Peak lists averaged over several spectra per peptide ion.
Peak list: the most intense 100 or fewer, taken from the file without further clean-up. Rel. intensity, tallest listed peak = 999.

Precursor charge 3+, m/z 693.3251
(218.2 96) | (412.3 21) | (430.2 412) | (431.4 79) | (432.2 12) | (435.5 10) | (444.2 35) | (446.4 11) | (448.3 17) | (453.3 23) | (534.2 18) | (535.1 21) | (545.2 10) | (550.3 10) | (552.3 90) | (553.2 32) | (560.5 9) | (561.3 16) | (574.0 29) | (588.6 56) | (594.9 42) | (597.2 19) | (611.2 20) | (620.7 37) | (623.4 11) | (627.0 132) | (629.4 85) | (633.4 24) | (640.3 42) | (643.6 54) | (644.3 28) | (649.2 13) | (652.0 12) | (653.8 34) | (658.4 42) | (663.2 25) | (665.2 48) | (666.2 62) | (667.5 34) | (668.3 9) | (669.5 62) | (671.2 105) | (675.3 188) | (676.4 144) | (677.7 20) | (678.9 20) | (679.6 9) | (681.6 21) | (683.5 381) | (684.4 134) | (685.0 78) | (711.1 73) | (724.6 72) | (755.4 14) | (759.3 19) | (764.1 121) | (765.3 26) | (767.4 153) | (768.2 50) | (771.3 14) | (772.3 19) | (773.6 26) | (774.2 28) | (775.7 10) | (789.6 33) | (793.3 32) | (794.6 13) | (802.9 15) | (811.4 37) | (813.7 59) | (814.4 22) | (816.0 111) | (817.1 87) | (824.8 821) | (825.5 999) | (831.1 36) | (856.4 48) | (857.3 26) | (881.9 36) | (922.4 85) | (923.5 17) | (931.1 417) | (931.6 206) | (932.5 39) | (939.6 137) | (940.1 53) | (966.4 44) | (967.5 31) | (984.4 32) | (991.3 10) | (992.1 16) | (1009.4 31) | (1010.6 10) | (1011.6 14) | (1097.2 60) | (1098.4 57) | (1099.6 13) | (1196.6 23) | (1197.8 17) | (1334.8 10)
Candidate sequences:
  TVDHVIQSEHC[Carbamidomethyl]NIDPDAK: near certain, 99%
Modified residues: carbamidomethylation on C11
Elemental formula: C86H136N26O32S
Calculated monoisotopic mass: 2076.9535 Da
Cleavages seen: 12 of 17
Taxon: Schizosaccharomyces pombe
Order not fixed by the main ion series: T1-V2, I6-Q7, S8-E9, C11-N12, P15-D16
Fragment ions: 218.2 y2, 412.3 y4-H2O, 430.2 y4, 431.4 y4 13C, 453.3 b4, 552.3 b5, 553.2 b5 13C, 574.0 b10 2+, 627.0 y16 3+, 640.3 y6-H2O, 658.4 y6, 711.1 b12 2+, 764.1 y13 2+, 767.4 b13 2+, 793.3 b7, 816.0 b14-H2O 2+, 824.8 b14 2+, 881.9 y15 2+, 922.4 b16-NH3 2+ or b16-H2O 2+, 931.1 b16 2+, 939.6 y16 2+, 966.4 b17 2+, 1009.4 b9, 1010.6 b9 13C

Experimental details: Species sampled: Schizosaccharomyces pombe. The data were collected using CID fragmentation. Expect fragment mass errors of up to 0.5 m/z.